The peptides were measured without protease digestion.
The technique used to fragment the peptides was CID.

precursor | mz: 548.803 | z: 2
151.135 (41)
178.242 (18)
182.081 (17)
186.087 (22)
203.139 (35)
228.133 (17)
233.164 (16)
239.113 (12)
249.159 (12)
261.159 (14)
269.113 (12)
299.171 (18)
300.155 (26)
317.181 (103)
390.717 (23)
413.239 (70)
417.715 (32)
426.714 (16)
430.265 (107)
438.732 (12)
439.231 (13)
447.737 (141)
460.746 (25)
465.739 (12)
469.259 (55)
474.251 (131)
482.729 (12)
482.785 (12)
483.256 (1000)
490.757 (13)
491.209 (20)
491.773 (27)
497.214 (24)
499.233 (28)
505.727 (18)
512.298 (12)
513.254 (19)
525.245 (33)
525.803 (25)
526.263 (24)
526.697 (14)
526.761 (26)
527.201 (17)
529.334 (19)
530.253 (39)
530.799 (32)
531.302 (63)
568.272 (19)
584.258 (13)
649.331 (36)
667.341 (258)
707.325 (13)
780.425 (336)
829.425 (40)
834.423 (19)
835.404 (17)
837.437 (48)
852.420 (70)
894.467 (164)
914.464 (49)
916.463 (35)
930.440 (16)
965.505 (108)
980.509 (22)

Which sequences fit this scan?
THIDTVINAL - 0.99

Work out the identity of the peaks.
b9²⁺ 483.256 | b7 780.425 | b6 667.341 | b8 894.467 | b8²⁺ 447.737 | b9-H2O²⁺ 474.251 | b9 965.505 | y4 430.265 | y3 317.181 | y4-NH3 413.239 | b6-H2O 649.331 | y2 203.139 | y3-NH3 300.155 | b7²⁺ 390.717 | int(NA) 186.087 | y5 529.334 | b5 568.272 | y3-H2O 299.171 | int(IN) 228.133 | b8-H2O²⁺ isotope 439.231 | b2 239.113 | b8-H2O²⁺ 438.732